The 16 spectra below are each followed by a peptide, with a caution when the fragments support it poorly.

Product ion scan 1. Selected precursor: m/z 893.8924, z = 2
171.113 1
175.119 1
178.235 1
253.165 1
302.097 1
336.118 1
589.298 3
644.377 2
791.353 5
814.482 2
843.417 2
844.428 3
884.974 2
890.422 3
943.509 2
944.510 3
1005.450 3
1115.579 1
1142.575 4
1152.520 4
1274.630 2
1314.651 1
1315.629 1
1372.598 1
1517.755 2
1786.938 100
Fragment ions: 171.11 = b2; 589.30 = y5; 791.35 = y7; 890.42 = y8; 1005.45 = y9; 1152.52 = y10; 1372.60 = y12
Proposed sequence: IGEDGYFDVSN(+0.98)GQEQK (prob. 85%) or anything else (prob. 15%)
Monoisotopic mass: 1785.7693 Da
Precursor mass error: +0.5 ppm
Share of listed intensity explained: 14%
Residues whose order the peaks leave open: I1-G2, E3-D4, G5-Y6, S10-N11, G12-K16

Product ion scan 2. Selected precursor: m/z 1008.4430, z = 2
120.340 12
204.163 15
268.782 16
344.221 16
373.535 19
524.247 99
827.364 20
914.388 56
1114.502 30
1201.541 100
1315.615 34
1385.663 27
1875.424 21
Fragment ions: 524.25 = y4; 827.36 = y7; 914.39 = y8; 1114.50 = y10; 1201.54 = y11; 1385.66 = y13
Proposed sequence: SQN(+0.98)GDQALSSLSSTDGEYR (prob. 80%) or SQ(+0.98)NGDQALSSLSSTDGEYR (prob. 5%) or anything else (prob. 15%)

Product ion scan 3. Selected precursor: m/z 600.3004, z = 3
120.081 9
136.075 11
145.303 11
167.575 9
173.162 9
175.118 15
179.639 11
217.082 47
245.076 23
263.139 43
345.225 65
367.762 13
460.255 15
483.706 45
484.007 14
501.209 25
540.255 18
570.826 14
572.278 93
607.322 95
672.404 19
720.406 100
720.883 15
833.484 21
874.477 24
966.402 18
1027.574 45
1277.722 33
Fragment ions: 120.08 = immonium F; 136.08 = immonium Y; 175.12 = y1; 217.08 = a2; 245.08 = b2; 345.23 = y3; 460.26 = y4; 483.71 = b8^2+; 540.26 = b9^2+; 570.83 = y10^2+; 607.32 = y5; 720.41 = y6; 720.88 = y12^2+; 833.48 = y7; 966.40 = b8; 1027.57 = y9; 1277.72 = y11
Proposed sequence: N(+0.98)ENYHLGHLIFDGLR (prob. 95%)
Monoisotopic mass: 1797.8798 Da
Precursor mass error: -0.3 ppm
Share of listed intensity explained: 68%
Residues whose order the peaks leave open: N1-E2, G7-H8, G13-L14

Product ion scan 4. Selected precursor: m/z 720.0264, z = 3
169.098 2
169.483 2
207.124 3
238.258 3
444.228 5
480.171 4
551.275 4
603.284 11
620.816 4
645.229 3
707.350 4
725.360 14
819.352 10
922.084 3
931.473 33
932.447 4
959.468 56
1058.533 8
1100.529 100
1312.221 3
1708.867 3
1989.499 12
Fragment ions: 169.10 = internal-PA; 603.28 = y5; 707.35 = b7-H2O; 725.36 = b7; 819.35 = y7; 931.47 = a9; 932.45 = y8; 959.47 = b9; 1058.53 = b10; 1100.53 = y10
Proposed sequence: TPRPN(+0.98)ASPHVPAITDGQENR (prob. 80%) or anything else (prob. 20%)

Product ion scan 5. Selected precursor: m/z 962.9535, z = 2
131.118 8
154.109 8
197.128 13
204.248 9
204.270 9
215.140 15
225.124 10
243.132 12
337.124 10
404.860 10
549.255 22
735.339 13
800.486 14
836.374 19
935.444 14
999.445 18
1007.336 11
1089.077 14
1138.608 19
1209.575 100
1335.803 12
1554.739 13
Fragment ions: 215.14 = a2; 225.12 = b2-H2O; 243.13 = b2; 549.26 = y5; 735.34 = y6; 836.37 = y7; 999.45 = y8; 1209.58 = y10
Proposed sequence: ELEAC(+57.02)LPLYTWTN(+0.98)DAK (prob. 85%) or anything else (prob. 15%)
Monoisotopic mass: 1923.8924 Da
Precursor mass error: +0.0 ppm
Share of listed intensity explained: 56%
Residues whose order the peaks leave open: E1-L2, E3-L6, P7-L8, T12-K16

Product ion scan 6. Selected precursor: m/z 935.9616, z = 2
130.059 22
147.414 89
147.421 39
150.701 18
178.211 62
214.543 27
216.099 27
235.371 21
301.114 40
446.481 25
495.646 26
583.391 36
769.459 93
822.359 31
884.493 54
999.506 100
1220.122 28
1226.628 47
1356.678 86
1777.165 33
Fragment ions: 583.39 = y5; 769.46 = y7; 884.49 = y8; 999.51 = y9; 1226.63 = y11
Proposed sequence: VNTDSQNLDN(+0.98)GEPVVLR (prob. 90%)
Monoisotopic mass: 1869.9068 Da
Precursor mass error: +1.0 ppm
Share of listed intensity explained: 37%
Residues whose order the peaks leave open: V1-Q6, N7-L8, G11-E12, P13-R17

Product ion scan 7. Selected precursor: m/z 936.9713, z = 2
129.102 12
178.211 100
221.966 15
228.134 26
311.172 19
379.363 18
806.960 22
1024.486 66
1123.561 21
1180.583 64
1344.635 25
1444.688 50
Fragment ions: 228.13 = b2; 311.17 = b3-H2O; 1024.49 = y9; 1123.56 = y10; 1180.58 = y11; 1444.69 = y13
Proposed sequence: LNTVTYGVSSSPFLAC(+57.02)R picked at isotope +1 (prob. 90%)
Monoisotopic mass: 1870.9247 Da
Share of listed intensity explained: 56%
Residues whose order the peaks leave open: L1-N2, T3-V4, T5-Y6, S9-R17

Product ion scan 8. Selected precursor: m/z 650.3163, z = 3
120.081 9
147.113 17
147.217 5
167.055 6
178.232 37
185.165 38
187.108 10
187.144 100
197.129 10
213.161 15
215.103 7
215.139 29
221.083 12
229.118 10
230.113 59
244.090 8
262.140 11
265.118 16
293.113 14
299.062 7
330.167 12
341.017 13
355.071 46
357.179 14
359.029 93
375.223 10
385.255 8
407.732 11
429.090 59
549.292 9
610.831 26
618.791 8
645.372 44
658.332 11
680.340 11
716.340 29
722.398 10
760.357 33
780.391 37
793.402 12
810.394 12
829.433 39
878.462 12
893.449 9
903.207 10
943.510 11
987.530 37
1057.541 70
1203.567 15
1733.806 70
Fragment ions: 147.11 = y1; 187.14 = a2; 197.13 = b2-H2O; 215.14 = b2; 262.14 = y2; 330.17 = b3; 375.22 = y3; 680.34 = y13^2+; 760.36 = y14^2+; 1733.81 = y16
Proposed sequence: TLDVC(+57.02)GVTSHSTESVLDK picked at isotope +1 (prob. 99%)
Monoisotopic mass: 1946.9255 Da
Share of listed intensity explained: 25%
Residues whose order the peaks leave open: T1-L2, G6-V15

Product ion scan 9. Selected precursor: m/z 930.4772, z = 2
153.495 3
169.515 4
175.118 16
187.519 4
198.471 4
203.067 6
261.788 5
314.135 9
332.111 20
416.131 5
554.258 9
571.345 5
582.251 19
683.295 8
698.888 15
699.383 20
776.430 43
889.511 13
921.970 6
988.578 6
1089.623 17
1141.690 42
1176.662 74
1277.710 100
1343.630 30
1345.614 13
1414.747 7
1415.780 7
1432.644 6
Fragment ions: 175.12 = y1; 203.07 = b2; 332.11 = b3; 554.26 = a5; 582.25 = b5; 683.30 = b6; 698.89 = y12-H2O^2+; 699.38 = y12-NH3^2+; 776.43 = y6; 889.51 = y7; 988.58 = y8; 1089.62 = y9; 1176.66 = y10; 1277.71 = y11; 1343.63 = b12; 1414.75 = y12
Proposed sequence: SDELHTSTVIPYLVER picked at isotope +1 (prob. 90%)
Monoisotopic mass: 1857.9472 Da
Share of listed intensity explained: 78%
Residues whose order the peaks leave open: S1-D2, P11-Y12, L13-E15

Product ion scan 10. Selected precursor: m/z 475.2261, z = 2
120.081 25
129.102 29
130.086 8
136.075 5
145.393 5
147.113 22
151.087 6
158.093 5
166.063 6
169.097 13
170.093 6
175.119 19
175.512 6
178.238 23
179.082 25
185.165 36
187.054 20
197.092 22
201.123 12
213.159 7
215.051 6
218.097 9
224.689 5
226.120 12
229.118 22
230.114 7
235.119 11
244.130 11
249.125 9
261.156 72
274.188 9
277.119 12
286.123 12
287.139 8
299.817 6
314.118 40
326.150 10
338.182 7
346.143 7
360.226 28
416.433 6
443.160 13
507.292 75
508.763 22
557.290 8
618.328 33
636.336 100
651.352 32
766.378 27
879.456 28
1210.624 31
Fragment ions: 120.08 = immonium F; 129.10 = y1-H2O; 130.09 = y1-NH3; 147.11 = y1; 187.05 = a2; 201.12 = internal-VE-CO; 215.05 = b2; 229.12 = internal-VE; 244.13 = y2-NH3; 249.13 = internal-EF-CO; 261.16 = y2; 277.12 = internal-EF; 286.12 = a3; 314.12 = b3; 360.23 = y3; 443.16 = b4; 507.29 = y4; 618.33 = y5-H2O; 636.34 = y5
Proposed sequence: C(+39.99)AVEFVNK (prob. 75%) or anything else (prob. 25%)

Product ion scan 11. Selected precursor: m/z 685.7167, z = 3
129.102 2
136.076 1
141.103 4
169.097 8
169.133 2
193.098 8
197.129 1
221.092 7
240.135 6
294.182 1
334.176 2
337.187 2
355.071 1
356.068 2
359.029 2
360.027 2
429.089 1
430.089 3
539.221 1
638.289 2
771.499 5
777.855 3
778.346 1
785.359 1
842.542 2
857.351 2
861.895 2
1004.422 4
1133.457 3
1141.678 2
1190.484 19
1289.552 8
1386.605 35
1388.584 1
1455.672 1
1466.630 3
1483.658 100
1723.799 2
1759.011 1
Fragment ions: 129.10 = y1-H2O; 539.22 = b6; 638.29 = b7; 771.50 = y7; 785.36 = b8; 842.54 = y8; 1141.68 = y11; 1759.01 = y17
Proposed sequence: ASHDAGVFKGELAPVTLTIK picked at isotope +1 (prob. 90%)
Monoisotopic mass: 2053.1208 Da
Share of listed intensity explained: 7%
Residues whose order the peaks leave open: A1-H3, D4-G6, G10-L12, P14-K20

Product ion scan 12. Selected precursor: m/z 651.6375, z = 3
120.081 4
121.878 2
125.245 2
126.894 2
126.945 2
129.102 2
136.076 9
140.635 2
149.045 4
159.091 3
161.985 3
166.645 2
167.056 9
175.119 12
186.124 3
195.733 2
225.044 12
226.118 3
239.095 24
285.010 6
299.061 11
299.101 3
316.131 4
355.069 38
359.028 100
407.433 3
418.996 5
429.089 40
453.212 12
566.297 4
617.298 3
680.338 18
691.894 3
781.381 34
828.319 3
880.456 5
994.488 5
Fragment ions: 136.08 = immonium Y; 159.09 = immonium W; 175.12 = y1; 316.13 = b2; 453.21 = y3; 566.30 = y4; 680.34 = y5; 781.38 = y6; 828.32 = b8-H2O; 880.46 = y7; 994.49 = y8
Proposed sequence: WEAEN(+0.98)GSALNVTNIYDR (prob. 90%)
Monoisotopic mass: 1951.8912 Da
Precursor mass error: -0.3 ppm
Share of listed intensity explained: 27%
Residues whose order the peaks leave open: W1-E2, A3-L9, Y15-D16

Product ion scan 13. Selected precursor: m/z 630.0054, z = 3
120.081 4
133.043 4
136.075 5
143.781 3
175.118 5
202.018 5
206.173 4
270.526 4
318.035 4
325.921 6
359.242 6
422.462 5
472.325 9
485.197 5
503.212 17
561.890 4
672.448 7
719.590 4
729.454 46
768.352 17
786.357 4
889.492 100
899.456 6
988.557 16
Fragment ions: 133.04 = immonium C(cam); 175.12 = y1; 359.24 = y3; 472.33 = y4; 485.20 = b5-H2O; 503.21 = b5; 672.45 = y6; 729.45 = y7; 768.35 = b8-H2O; 786.36 = b8; 889.49 = y8; 899.46 = b9; 988.56 = y9
Proposed sequence: QTSGEPVSLVC(+57.02)GSLLLAR picked at isotope +1 (prob. 99%)
Monoisotopic mass: 1885.9931 Da
Share of listed intensity explained: 83%
Residues whose order the peaks leave open: Q1-E5, P6-S8, S13-L14, L16-A17

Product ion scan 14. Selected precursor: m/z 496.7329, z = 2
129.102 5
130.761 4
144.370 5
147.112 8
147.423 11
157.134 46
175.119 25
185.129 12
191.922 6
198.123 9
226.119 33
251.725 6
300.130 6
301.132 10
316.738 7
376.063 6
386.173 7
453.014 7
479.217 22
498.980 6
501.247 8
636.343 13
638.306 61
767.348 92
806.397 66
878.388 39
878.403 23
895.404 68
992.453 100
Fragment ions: 175.12 = y1; 198.12 = a2; 226.12 = b2; 301.13 = internal-HY; 501.25 = y3; 638.31 = y4; 767.35 = y5; 878.39 = y6-NH3; 895.40 = y6; 992.45 = parent
Proposed sequence: PQEHYYR (prob. 99%)
Monoisotopic mass: 991.4512 Da
Precursor mass error: +0.1 ppm
Share of listed intensity explained: 62%
Residues whose order the peaks leave open: none

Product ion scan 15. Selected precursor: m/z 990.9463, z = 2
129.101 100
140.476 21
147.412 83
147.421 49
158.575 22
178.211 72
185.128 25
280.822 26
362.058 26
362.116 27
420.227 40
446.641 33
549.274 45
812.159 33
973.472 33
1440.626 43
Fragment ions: 129.10 = y1-H2O; 420.23 = y3; 549.27 = y4; 1440.63 = y12
Proposed sequence: KYTFTDNC(+57.02)TSNVEC(+57.02)IK picked at isotope +1 (prob. 60%) or anything else (prob. 40%)

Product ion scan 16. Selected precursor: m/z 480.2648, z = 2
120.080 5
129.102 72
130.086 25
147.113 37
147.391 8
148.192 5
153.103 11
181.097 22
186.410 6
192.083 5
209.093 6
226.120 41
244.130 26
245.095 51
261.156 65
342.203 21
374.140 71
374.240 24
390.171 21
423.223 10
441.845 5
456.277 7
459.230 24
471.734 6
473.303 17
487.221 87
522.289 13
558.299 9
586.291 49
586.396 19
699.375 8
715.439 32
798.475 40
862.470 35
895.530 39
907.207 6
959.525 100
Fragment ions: 129.10 = y1-H2O; 130.09 = y1-NH3; 147.11 = y1; 181.10 = b2-CH4SO; 244.13 = y2-NH3; 245.10 = b2; 261.16 = y2; 342.20 = internal-EIV; 374.14 = b3; 374.24 = y3; 390.17 = internal-M(+15.99)EI; 423.22 = y7-NH3^2+; 456.28 = y4-NH3; 459.23 = a4; 473.30 = y4; 487.22 = b4; 522.29 = b5-CH4SO; 558.30 = a5; 586.29 = b5; 586.40 = y5; 699.38 = b6; 715.44 = y6; 798.48 = y7-CH4SO; 862.47 = y7; 959.53 = parent
Proposed sequence: PM(+15.99)EIVLNK (prob. 99%)
Monoisotopic mass: 958.5158 Da
Precursor mass error: -0.7 ppm
Share of listed intensity explained: 86%
Residues whose order the peaks leave open: none

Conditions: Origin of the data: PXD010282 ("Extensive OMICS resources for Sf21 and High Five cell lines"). Organisms in this study: Spodoptera frugiperda and Trichoplusia ni. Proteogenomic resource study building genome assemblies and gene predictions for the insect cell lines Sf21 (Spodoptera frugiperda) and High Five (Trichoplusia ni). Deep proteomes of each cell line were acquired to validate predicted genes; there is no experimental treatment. The digestion used trypsin. Fragments with a clear isotope pattern were recalculated as singly charged ions.